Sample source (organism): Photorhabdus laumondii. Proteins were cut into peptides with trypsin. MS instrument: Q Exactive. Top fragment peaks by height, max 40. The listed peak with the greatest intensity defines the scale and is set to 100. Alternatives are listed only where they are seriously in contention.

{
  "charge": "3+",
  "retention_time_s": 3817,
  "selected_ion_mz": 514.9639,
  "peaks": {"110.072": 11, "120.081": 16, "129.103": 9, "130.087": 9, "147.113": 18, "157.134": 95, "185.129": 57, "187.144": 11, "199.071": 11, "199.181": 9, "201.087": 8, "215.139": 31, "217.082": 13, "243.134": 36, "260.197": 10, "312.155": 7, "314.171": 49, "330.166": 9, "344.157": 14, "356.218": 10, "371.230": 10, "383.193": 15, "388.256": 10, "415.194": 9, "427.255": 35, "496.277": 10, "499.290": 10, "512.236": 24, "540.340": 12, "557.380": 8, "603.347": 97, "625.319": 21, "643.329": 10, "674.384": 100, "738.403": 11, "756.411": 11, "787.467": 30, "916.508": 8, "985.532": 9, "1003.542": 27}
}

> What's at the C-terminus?
Lysine (K)

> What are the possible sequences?
  ALEIISELASQQLK - confident

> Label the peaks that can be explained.
129.103 → y1-H2O
130.087 → y1-NH3
147.113 → y1
157.134 → a2
185.129 → b2
199.071 → int. SE-H2O
215.139 → int. LE-CO
217.082 → int. SE
243.134 → int. LE
260.197 → y2
312.155 → int. ISE-H2O
314.171 → b3
330.166 → int. ISE
344.157 → int. SQQ
356.218 → int. LEI
371.230 → y3-NH3
388.256 → y3
415.194 → int. ASQQ
427.255 → b4
499.290 → y4-NH3
540.340 → b5
603.347 → y5
674.384 → y6
738.403 → b7-H2O
756.411 → b7
787.467 → y7
916.508 → y8
985.532 → y9-H2O
1003.542 → y9